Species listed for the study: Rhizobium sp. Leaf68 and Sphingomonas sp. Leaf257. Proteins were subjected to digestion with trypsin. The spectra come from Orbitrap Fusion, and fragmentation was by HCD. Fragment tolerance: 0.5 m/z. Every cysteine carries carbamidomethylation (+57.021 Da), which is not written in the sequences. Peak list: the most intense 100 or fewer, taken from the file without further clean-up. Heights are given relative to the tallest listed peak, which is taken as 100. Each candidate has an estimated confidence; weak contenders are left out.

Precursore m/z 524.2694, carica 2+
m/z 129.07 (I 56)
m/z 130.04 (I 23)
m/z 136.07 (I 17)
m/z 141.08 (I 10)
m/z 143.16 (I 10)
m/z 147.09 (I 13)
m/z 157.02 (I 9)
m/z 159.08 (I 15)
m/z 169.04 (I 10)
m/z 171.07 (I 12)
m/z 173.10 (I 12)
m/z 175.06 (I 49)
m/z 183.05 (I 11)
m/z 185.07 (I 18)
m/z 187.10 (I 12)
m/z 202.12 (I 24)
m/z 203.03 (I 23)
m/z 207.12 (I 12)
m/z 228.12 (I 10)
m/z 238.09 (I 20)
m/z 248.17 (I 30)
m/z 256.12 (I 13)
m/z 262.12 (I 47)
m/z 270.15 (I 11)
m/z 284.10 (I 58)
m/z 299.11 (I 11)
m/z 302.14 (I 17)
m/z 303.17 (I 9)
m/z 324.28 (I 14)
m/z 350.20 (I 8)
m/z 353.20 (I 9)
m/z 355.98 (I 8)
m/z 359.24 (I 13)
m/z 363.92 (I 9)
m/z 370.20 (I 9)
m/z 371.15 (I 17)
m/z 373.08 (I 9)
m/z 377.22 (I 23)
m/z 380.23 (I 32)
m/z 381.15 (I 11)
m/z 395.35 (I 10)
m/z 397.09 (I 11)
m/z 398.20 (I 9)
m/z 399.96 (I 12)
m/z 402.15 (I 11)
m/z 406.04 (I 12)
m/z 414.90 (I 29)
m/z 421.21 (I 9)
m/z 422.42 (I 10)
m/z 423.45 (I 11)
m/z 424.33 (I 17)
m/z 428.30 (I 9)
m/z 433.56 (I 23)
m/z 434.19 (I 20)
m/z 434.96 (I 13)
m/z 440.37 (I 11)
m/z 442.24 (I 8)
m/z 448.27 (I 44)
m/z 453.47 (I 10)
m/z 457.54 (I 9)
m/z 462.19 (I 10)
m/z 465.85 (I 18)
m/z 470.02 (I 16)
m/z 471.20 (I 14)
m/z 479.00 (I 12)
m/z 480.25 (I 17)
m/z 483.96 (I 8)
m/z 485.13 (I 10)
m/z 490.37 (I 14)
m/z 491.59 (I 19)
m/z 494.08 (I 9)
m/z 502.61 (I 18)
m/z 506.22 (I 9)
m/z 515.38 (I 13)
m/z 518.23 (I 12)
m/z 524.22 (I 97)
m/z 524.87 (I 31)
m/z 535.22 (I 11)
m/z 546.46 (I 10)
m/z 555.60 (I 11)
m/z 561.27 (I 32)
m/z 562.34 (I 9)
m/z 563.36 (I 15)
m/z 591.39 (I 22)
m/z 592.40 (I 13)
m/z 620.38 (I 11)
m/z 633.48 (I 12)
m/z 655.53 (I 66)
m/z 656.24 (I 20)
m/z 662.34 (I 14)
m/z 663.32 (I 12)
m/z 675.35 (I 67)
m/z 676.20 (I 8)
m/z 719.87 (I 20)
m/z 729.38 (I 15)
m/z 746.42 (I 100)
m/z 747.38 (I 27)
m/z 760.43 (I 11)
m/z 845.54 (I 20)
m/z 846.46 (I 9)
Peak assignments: 147.09 = y1, 248.17 = y2, 377.22 = y3, 448.27 = y4, 561.27 = y5, 675.35 = y6, 746.42 = y7, 845.54 = y8, 203.03 = b2, 302.14 = b3, 129.07 = y1-18, 359.24 = y3-18, 185.07 = b2-18, 284.10 = b3-18, 175.06 = a2, 515.38 = prec-18^2, 562.34 = y5 isotope, 676.20 = y6 isotope, 747.38 = y7 isotope, 846.46 = y8 isotope
Peptide call: DSVANIAETK
Match confidence: 0.99
Elemental formula: C43H74N12O18 | Monoisotopic mass: 1046.5244 Da | Explained intensity: 34% | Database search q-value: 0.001 | Protein: Flavin reductase family protein (N4G62_04135, A0ABU5LNC9) | Position in protein: 69-78 | Precursor neutral mass: 1046.524 Da | Order taken from the database: D1-S2